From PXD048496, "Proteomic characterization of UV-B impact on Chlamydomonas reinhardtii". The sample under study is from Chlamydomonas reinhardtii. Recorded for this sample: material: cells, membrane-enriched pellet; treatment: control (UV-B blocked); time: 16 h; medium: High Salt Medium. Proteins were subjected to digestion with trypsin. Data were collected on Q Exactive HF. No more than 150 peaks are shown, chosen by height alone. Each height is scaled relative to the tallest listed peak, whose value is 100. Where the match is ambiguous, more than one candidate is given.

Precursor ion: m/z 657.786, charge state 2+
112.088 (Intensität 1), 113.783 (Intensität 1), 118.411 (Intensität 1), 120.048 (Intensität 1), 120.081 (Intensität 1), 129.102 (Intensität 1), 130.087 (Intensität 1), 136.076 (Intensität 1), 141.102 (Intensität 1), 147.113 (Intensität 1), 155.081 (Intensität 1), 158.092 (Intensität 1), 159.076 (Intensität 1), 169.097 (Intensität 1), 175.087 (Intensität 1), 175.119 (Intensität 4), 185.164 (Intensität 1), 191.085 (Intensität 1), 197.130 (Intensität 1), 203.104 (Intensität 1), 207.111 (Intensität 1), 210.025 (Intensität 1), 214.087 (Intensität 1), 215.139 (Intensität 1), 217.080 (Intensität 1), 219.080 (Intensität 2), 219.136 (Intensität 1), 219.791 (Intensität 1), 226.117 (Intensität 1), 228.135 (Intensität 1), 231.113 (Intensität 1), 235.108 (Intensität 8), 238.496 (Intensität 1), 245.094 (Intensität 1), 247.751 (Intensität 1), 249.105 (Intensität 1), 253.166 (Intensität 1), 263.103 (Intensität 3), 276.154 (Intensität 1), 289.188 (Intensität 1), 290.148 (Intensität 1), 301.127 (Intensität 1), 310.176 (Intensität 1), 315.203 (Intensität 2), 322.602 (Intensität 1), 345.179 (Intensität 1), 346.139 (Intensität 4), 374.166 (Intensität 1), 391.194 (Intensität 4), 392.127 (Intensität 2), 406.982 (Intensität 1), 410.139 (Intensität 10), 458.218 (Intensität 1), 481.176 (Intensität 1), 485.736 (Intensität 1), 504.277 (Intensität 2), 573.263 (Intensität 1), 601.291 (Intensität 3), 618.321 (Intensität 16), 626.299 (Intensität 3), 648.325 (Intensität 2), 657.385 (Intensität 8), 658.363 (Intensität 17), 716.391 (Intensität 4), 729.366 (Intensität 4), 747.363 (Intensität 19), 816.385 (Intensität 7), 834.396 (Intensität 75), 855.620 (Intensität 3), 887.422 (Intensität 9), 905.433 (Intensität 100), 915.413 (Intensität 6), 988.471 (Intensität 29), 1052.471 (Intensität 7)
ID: DFM(+15.99)ASENLTDR, confident
Modified residues: oxidation on M3; Molecular formula: C53H83N15O22S; Bonds covered: 9 of 10; Protein: Maintenance of Photosystem II under High light 2 C-terminal domain-containing protein (CHLRE_06g256250v5, A8HY43); Organism: Chlamydomonas reinhardtii; Neutral mass: 1313.557 Da; Residues whose order the peaks leave open: D1-F2
Matched peaks:
- 112.09: immonium R-NH3
- 120.08: immonium F
- 158.09: y1-NH3
- 159.08: AS internal
- 175.12: y1
- 191.09: M(+15.99)A-CO internal
- 197.13: LT-H2O internal
- 215.14: LT internal
- 219.08: M(+15.99)A internal
- 228.14: NL internal
- 235.11: a2
- 245.09: b2-H2O
- 263.10: b2
- 290.15: y2
- 346.14: b3-CH4SO
- 374.17: y3-NH3
- 391.19: y3
- 392.13: b3-H2O
- 410.14: b3
- 481.18: b4
- 504.28: y4
- 601.29: y5-NH3
- 618.32: y5
- 747.36: y6
- 816.39: y7-H2O
- 834.40: y7
- 887.42: y8-H2O
- 905.43: y8
- 988.47: y9-CH4SO
- 1052.47: y9